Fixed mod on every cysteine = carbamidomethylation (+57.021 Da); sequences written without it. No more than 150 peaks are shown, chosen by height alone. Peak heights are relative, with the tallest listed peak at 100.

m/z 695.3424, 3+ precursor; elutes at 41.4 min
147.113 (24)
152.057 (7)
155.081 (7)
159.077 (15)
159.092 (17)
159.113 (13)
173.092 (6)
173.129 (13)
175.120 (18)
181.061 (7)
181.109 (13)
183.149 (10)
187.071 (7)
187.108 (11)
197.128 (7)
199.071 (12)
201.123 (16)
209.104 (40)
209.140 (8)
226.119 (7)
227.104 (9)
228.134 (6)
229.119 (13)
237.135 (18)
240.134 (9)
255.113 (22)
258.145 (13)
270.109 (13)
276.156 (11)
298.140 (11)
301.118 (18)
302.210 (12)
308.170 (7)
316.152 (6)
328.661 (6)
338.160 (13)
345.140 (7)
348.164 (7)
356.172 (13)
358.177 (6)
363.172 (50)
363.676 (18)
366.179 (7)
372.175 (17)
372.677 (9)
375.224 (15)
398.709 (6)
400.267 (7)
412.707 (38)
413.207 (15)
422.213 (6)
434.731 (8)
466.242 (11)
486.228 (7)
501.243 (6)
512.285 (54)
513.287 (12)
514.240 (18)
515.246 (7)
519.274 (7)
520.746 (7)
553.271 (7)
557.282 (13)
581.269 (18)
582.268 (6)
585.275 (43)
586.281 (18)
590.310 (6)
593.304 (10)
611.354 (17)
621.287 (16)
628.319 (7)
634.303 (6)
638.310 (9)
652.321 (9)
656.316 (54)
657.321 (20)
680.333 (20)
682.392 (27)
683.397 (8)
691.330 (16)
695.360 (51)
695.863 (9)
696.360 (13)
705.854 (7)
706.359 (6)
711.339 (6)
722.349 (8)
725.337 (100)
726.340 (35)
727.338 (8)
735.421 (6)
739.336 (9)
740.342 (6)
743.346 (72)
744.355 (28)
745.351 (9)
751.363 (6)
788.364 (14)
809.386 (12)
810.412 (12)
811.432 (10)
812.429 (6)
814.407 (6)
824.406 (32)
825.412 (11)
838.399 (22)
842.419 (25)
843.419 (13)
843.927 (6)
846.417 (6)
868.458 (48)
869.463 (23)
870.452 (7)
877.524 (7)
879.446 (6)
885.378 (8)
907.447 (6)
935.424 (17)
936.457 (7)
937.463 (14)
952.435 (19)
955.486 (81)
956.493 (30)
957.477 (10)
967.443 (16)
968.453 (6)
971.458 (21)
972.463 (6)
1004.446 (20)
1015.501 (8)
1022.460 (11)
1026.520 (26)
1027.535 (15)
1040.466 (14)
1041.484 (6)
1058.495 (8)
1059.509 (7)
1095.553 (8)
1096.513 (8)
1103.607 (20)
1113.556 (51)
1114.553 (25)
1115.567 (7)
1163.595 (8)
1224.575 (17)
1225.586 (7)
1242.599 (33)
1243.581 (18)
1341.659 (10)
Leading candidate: HAFTGAASVESASGEAVHVEK
Conf.: near certain, 99%
Next best: none
Elemental formula: C89H138N26O32
Calculated mass: 2082.9970 Da
Error: +4.0 ppm
Intensity explained: 66%
Bond coverage: 19 of 20
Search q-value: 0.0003
Measured neutral mass: 2083.005 Da
Order not shown by the fragments: H1-A2
Annotation: 147.11 (y_1) | 276.16 (y_2) | 375.22 (y_3) | 512.29 (y_4) | 611.35 (y_5) | 682.39 (y_6) | 811.43 (y_7) | 868.46 (y_8) | 434.73 (y_8^2) | 955.49 (y_9) | 1026.52 (y_10) | 1113.56 (y_11) | 557.28 (y_11^2) | 1242.60 (y_12) | 1341.66 (y_13) | 814.41 (y_17^2) | 209.10 (b_2) | 356.17 (b_3) | 514.24 (b_5) | 585.28 (b_6) | 656.32 (b_7) | 328.66 (b_7^2) | 743.35 (b_8) | 372.18 (b_8^2) | 842.42 (b_9) | 971.46 (b_10) | 486.23 (b_10^2) | 1058.50 (b_11) | 258.15 (y_2-H2O) | 937.46 (y_9-H2O) | 1095.55 (y_11-H2O) | 1224.58 (y_12-H2O) | 705.85 (y_14-H2O^2) | 338.16 (b_3-H2O) | 638.31 (b_7-H2O) | 725.34 (b_8-H2O) | 363.17 (b_8-H2O^2) | 824.41 (b_9-H2O) | 412.71 (b_9-H2O^2) | 520.75 (b_11-H2O^2) | 181.11 (a_2) | 628.32 (a_7) | 159.08 (int TG) | 159.11 (int SV-CO) | 187.07 (int GE) | 187.11 (int SV) | 201.12 (int VE-CO) | 209.14 (int VH-CO) | 229.12 (int VE) | 237.14 (int VH) | 298.14 (int SVE-H2O) | 308.17 (int AVH) | 316.15 (int SVE) | 345.14 (int ASGE) | 348.16 (int HVE-H2O) | 366.18 (int HVE) | 363.68 (b_8-H2O^2 M+1) | 372.68 (b_8^2 M+1) | 413.21 (b_9-H2O^2 M+1) | 513.29 (y_4 M+1) | 515.25 (b_5 M+1) | 586.28 (b_6 M+1) | 657.32 (b_7 M+1) | 683.40 (y_6 M+1) | 706.36 (y_14-H2O^2 M+1) | 726.34 (b_8-H2O M+1) | 727.34 (b_8-H2O M+2) | 744.36 (b_8 M+1) | 812.43 (y_7 M+1) | 825.41 (b_9-H2O M+1) | 843.42 (b_9 M+1) | 869.46 (y_8 M+1) | 956.49 (y_9 M+1) | 972.46 (b_10 M+1) | 1114.55 (y_11 M+1) | 1225.59 (y_12-H2O M+1)

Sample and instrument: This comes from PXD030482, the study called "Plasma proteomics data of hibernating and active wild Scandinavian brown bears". The sample material stems from Ursus arctos arctos. Sample conditions: material: blood plasma (EDTA); extract: 50K MWCO filter permeate. The proteins had been digested by trypsin. Which instrument and fragmentation? Q Exactive HF and HCD.